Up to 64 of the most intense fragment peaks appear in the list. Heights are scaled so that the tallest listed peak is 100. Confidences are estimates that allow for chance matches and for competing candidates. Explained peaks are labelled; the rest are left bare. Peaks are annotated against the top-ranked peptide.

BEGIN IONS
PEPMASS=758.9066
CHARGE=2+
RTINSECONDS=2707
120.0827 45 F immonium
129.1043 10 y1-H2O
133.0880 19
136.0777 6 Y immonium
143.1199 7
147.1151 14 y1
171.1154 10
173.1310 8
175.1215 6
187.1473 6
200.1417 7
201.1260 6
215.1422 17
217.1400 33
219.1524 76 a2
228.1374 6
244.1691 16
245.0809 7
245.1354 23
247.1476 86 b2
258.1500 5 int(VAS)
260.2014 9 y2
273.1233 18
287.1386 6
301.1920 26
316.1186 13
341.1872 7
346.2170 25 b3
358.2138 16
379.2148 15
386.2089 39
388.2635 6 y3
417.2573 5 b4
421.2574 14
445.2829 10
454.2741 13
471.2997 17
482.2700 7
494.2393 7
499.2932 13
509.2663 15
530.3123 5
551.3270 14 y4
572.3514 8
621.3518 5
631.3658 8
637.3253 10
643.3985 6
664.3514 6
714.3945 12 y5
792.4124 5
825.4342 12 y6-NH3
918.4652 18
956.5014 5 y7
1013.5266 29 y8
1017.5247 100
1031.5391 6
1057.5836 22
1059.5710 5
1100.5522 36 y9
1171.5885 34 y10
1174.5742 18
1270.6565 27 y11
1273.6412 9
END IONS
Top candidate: FVVASGNQYYQLK
Chance of being right: 99%
Other possibilities: none
Modifications: none
Precursor error: +17.4 ppm
Matched intensity: 42%
Observed mass: 1515.799 Da
Order taken from the database: F1-V2, N7-Q8

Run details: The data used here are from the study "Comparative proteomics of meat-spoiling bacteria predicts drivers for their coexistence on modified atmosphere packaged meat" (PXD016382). Sample details: material: bacterial cells; medium: meat simulation medium; time: exponential growth phase. Proteins were cut into peptides with trypsin. Setup: Q Exactive HF-X, HCD.